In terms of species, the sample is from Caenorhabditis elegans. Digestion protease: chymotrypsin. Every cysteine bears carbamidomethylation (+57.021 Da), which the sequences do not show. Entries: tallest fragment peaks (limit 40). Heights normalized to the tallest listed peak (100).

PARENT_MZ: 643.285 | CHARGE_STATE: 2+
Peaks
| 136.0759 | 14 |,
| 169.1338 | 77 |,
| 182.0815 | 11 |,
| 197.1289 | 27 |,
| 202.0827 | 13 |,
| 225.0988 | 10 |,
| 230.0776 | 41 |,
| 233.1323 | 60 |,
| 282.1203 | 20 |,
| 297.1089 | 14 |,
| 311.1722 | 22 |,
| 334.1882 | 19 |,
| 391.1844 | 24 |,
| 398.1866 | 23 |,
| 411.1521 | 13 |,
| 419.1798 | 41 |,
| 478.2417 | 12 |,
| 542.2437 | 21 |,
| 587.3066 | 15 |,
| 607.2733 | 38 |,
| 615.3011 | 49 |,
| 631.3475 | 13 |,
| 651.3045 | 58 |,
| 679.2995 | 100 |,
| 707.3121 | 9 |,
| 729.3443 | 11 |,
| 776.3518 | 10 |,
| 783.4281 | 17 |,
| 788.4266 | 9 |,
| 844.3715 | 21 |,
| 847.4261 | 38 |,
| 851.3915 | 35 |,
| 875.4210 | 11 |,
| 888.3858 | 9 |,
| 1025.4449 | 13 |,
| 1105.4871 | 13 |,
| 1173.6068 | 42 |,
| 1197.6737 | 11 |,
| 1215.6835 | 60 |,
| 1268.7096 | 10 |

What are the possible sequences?
M[+15.9949]IHSGHPVNDY
Confidence: 0.99

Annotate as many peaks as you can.
y1 182.0815, y2 297.1089, y3 411.1521, y5 607.2733, y8 888.3858, y9 1025.4449, b3 398.1866, b5 542.2437, b6 679.2995, b7 776.3518, b8 875.4210, b2-CH4SO 197.1289, b3-CH4SO 334.1882, b5-CH4SO 478.2417, b6-CH4SO 615.3011, a2 233.1323, a6 651.3045, a8 847.4261, internal HSG 282.1203, internal PVN 311.1722, internal HSGH 419.1798, immonium Y 136.0759